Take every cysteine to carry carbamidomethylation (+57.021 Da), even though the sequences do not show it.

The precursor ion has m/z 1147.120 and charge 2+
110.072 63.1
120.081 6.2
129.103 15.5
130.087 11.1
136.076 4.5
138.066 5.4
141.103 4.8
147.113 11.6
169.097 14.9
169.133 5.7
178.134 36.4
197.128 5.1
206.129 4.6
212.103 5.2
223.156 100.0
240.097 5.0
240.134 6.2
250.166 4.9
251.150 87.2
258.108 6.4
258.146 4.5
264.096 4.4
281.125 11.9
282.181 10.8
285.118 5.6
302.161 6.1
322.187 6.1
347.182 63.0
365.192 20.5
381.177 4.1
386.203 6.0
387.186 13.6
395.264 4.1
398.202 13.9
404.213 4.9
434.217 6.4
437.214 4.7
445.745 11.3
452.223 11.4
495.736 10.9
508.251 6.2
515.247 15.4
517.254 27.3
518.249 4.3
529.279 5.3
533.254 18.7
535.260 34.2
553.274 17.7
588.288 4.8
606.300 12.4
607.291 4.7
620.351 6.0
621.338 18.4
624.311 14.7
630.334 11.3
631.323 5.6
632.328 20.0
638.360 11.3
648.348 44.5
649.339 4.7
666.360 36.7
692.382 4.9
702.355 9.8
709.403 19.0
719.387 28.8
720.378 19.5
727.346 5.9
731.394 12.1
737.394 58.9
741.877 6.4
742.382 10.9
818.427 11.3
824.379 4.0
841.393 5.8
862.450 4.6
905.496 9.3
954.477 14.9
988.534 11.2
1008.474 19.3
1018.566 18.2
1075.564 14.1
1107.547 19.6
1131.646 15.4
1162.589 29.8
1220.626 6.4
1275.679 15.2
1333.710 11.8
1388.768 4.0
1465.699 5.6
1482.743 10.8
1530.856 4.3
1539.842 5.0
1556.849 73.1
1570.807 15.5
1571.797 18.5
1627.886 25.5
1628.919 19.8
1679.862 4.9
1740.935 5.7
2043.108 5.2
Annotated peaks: y1 = 147.113, y3 = 404.213, y4 = 533.254, y5 = 632.328, y6 = 731.394, y7 = 818.427, y9 = 988.534, y10 = 1075.564, y11 = 1162.589, y12 = 1275.679, y13 = 1388.768, y15 = 1556.849, y16 = 1627.886, y20 = 2043.108, b2 = 251.150, b3 = 365.192, b4 = 452.223, b5 = 553.274, b6 = 666.360, b7 = 737.394, b9 = 905.496, b10 = 1018.566, b11 = 1131.646, y1-H2O = 129.103, y1-NH3 = 130.087, y2-H2O = 258.146, y3-H2O = 386.203, y3-NH3 = 387.186, y4-H2O = 515.247, y15-NH3 = 1539.842, b3-H2O = 347.182, b4-H2O = 434.217, b5-H2O = 535.260, b6-H2O = 648.348, b6-NH3 = 649.339, b7-H2O = 719.387, b7-NH3 = 720.378, a2 = 223.156, a6 = 638.360, a7 = 709.403, internal AP-CO = 141.103, internal AP = 169.097, internal EQ-H2O = 240.097, internal APA = 240.134, internal EQ = 258.108, internal IAP = 282.181, internal PALI = 395.264, imm(H) = 110.072
Best match: HINSTIAPALISSGLSVVEQEK
Conf.: high, 99%
Mods: none
Formula: C100H169N27O34
Explained intensity: 68%
Bond coverage: 17 of 21
Source protein: Gamma-enolase (ENO2, P09104)
Residues: 68-89
Organism: Homo sapiens

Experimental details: The sample derives from Homo sapiens. Fragmentation was done with HCD.